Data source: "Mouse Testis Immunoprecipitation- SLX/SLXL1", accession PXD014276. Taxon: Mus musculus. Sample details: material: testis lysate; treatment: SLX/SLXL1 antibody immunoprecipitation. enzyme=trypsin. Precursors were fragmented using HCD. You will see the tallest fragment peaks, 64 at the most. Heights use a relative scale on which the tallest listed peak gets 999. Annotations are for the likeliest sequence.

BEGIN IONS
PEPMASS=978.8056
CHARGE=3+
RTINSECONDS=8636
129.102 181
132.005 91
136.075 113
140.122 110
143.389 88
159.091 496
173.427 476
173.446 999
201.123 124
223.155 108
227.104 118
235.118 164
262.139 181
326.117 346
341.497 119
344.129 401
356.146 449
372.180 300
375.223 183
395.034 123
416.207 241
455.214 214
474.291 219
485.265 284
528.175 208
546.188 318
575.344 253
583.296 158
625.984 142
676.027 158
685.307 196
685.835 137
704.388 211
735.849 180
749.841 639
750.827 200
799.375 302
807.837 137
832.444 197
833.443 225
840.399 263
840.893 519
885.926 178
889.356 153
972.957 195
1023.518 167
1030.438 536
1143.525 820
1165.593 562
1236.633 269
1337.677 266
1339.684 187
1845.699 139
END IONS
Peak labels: 262.139 y2 | 375.223 y3 | 474.291 y4 | 575.344 y5 | 704.388 y6 | 832.444 y7 | 1165.593 y9 | 583.296 y9++ | 1236.633 y10 | 1337.677 y11 | 344.129 b3 | 546.188 b5 | 1030.438 b9 | 1143.525 b10 | 685.307 b12++ | 749.841 b13++ | 799.375 b14++ | 129.102 y1-H2O | 326.117 b3-H2O | 528.175 b5-H2O | 840.893 b15-H2O++ | 201.123 int(SL) | 227.104 int(PE) | 235.118 int(PH) | 356.146 int(PEE) | 372.180 int(PHH) | 455.214 int(PEEV) | 485.265 int(IPHH) | 159.091 imm(W)
Best match: C[Pyro-carbamidomethyl]SLSDIPHHIPEEVTAWFQETVLDK (0.70)